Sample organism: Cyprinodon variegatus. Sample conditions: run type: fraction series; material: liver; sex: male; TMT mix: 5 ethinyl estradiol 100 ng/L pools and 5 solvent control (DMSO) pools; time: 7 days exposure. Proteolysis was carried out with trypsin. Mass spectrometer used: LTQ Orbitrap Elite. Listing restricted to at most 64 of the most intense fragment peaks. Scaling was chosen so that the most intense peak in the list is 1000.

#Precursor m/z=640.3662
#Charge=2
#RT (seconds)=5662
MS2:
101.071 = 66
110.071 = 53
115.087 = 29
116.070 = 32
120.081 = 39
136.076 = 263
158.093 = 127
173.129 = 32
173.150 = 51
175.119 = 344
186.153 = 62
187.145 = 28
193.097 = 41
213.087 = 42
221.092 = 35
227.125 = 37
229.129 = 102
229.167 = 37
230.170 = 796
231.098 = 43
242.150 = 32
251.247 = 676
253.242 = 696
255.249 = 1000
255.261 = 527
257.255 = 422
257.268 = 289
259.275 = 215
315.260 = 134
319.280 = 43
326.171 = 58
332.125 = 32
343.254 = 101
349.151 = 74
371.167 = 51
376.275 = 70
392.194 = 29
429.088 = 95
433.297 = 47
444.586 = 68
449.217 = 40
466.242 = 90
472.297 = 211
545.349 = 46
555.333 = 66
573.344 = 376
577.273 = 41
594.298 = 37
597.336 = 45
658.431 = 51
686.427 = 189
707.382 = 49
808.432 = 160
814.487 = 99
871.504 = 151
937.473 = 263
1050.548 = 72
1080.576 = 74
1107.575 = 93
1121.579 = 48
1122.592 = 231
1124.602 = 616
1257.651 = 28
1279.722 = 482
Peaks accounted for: [(101.071, "Q immonium"), (136.076, "Y immonium"), (158.093, "y1-NH3"), (175.119, "y1"), (229.129, "y2-NH3"), (230.170, "cleaved tag"), (315.260, "a1"), (343.254, "b1"), (349.151, "internal-QGY"), (392.194, "y3-NH3"), (449.217, "y4-NH3"), (466.242, "y4"), (472.297, "b2"), (545.349, "a3"), (555.333, "b3-H2O"), (573.344, "b3"), (577.273, "y5-NH3"), (594.298, "y5"), (658.431, "a4"), (686.427, "b4"), (707.382, "y6"), (808.432, "y7"), (814.487, "b5"), (871.504, "b6"), (937.473, "y8"), (1279.722, "parent")]
Best match: [TMT6plex]-IETIQGYAR [0.99]
Modifications: a TMT 6/10/11-plex tag on the N-terminus
Formula: C54[13C]4H95N14[15N]O17
Bonds covered: 7 of 8
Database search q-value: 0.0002
Order not fixed by the main ion series: Y7-A8